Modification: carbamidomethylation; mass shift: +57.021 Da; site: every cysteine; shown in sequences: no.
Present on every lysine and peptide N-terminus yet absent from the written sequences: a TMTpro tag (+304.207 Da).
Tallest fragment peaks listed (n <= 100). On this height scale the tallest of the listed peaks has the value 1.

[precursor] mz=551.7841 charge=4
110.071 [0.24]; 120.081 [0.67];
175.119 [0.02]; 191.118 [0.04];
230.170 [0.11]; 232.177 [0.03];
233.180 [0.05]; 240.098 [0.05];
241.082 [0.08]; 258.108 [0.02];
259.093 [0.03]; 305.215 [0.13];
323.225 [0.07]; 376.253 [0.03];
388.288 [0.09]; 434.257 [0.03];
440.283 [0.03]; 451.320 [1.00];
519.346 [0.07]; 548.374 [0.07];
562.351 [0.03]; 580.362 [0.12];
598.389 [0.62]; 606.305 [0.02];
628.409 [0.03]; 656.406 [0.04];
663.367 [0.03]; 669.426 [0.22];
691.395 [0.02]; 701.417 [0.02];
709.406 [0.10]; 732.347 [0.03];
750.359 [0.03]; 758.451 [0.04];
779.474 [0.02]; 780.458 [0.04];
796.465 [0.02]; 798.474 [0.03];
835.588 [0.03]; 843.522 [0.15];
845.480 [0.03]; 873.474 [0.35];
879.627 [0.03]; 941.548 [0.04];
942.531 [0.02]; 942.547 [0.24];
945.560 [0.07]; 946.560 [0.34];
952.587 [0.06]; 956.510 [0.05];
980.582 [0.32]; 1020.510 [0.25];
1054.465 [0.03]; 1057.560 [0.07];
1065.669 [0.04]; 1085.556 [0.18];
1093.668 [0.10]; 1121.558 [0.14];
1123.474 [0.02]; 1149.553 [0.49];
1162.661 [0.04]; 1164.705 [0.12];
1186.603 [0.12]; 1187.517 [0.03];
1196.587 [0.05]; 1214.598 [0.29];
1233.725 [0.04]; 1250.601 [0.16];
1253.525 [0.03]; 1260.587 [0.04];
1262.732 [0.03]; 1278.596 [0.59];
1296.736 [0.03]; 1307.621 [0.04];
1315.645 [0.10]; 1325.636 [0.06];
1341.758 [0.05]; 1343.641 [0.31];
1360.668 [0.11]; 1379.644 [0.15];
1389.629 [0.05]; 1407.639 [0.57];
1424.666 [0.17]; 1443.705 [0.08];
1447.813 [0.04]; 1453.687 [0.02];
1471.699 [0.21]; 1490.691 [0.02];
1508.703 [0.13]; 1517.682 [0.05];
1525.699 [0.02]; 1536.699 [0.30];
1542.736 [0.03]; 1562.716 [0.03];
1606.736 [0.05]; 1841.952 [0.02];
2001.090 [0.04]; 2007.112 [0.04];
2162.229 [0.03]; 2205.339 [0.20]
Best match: RPAEDM(+15.99)EEEQAFK
Chance of being right: 99%
PTMs: oxidation on M6 | Formula: C82[13C]14H152N20[15N]4O32S | Calculated mass: 2203.1076 Da | Mass error: -0.2 ppm | Bond coverage: 9 of 12 | Neutral mass: 2203.107 Da
Fragment assignments:
m/z 451.320: y1
m/z 120.081: imm. F
m/z 598.389: y2
m/z 1278.596: b8
m/z 1407.639: b9
m/z 1149.553: b7
m/z 873.474: b5
m/z 1343.641: b9-CH4SO
m/z 1214.598: b8-CH4SO
m/z 1020.510: b6
m/z 669.426: y3
m/z 1471.699: b10-CH4SO
m/z 1085.556: b7-CH4SO
m/z 1250.601: a8
m/z 1379.644: a9
m/z 1121.558: a7
m/z 305.215: whole tag
m/z 241.082: internal-EE-H2O
m/z 1606.736: b11
m/z 956.510: b6-CH4SO
m/z 1517.682: b10-H2O
m/z 240.098: internal-EQ-H2O
m/z 1389.629: b9-H2O
m/z 1260.587: b8-H2O
m/z 758.451: b4
m/z 780.458: y4-NH3
m/z 259.093: internal-EE
m/z 1542.736: b11-CH4SO
m/z 845.480: a5
m/z 258.108: internal-EQ
m/z 779.474: y4-H2O

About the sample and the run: The sample under study is from Rattus norvegicus. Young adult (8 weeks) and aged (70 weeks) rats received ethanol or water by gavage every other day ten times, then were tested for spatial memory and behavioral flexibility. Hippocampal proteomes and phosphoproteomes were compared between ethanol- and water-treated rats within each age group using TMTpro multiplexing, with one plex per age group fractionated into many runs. Recorded for this sample: material: hippocampus; time: young adult (8 weeks old at start); tmt mix: ethanol gavage and water gavage rats; fraction: 12. Proteolysis was carried out with trypsin. The data come from Q Exactive HF.